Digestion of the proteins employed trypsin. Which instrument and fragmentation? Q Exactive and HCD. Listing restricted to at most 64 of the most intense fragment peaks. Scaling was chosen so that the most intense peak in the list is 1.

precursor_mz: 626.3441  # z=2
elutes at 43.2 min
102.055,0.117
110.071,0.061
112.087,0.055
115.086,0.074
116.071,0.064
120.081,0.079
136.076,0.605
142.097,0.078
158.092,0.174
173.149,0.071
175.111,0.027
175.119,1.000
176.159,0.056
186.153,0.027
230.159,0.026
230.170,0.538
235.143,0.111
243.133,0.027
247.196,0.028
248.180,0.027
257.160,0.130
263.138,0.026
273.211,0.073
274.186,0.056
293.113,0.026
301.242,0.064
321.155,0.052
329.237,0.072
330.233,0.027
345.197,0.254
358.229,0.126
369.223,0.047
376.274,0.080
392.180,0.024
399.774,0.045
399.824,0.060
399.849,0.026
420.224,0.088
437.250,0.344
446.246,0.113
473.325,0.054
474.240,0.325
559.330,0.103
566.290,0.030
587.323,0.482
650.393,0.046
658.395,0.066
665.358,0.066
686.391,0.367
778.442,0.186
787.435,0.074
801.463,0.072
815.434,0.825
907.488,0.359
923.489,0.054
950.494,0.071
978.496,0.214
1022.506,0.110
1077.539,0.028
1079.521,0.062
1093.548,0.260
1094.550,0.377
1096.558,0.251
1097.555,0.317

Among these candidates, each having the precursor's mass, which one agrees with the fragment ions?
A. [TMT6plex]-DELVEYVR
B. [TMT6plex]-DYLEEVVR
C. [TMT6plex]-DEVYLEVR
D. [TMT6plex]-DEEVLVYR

A, i.e. [TMT6plex]-DELVEYVR. The b and y ions that match come to 13 for A, 5 for B, 7 for C and 7 for D.

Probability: 0.99
Peaks accounted for: 102.055 imm E; 112.087 imm R-NH3; 136.076 imm Y; 158.092 y1-NH3; 175.119 y1; 230.170 cleaved tag; 235.143 int(YV-CO); 243.133 int(EL); 257.160 y2-NH3; 263.138 int(YV); 274.186 y2; 293.113 int(EY); 345.197 b1; 392.180 int(VEY); 420.224 y3-NH3; 437.250 y3; 446.246 a2; 474.240 b2; 559.330 a3; 566.290 y4; 587.323 b3; 658.395 a4; 665.358 y5; 686.391 b4; 778.442 y6; 787.435 a5; 815.434 b5; 907.488 y7; 978.496 b6